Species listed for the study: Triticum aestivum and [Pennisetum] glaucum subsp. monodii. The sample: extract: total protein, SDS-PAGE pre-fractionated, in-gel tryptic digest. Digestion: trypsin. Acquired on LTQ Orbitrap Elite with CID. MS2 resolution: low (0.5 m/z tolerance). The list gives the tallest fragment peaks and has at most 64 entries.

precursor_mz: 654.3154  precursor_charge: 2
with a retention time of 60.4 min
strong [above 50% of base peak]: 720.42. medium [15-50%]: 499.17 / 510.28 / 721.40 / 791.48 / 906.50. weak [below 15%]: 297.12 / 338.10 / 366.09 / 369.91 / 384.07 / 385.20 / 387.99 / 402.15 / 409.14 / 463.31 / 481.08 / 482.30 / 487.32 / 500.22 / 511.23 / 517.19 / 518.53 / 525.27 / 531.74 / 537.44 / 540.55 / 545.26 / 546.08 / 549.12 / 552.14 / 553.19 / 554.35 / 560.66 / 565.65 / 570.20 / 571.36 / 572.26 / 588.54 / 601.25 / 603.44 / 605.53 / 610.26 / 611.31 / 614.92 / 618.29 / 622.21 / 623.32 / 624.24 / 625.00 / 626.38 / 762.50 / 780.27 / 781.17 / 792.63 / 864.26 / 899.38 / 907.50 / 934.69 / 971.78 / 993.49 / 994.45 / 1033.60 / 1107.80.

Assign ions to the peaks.
338.10  y2+
409.14  y3+
510.28  y4+
623.32  y5+
720.42  y6+
791.48  y7+
906.50  y8+
993.49  y9+
402.15  b4+
517.19  b5+
899.38  b9+
297.12  b3-H2O+
384.07  b4-H2O+
499.17  b5-H2O+
570.20  b6-H2O+
780.27  b8-H2O+
511.23  y4+ M+1
721.40  y6+ M+1
792.63  y7+ M+1
907.50  y8+ M+1
994.45  y9+ M+1

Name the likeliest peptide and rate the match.
EANSDAPITAYR
Probability: 0.99
Next best: none

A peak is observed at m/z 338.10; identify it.
Peak m/z 338.10 -> y2+: the last 2 residues (YR), charge 1+.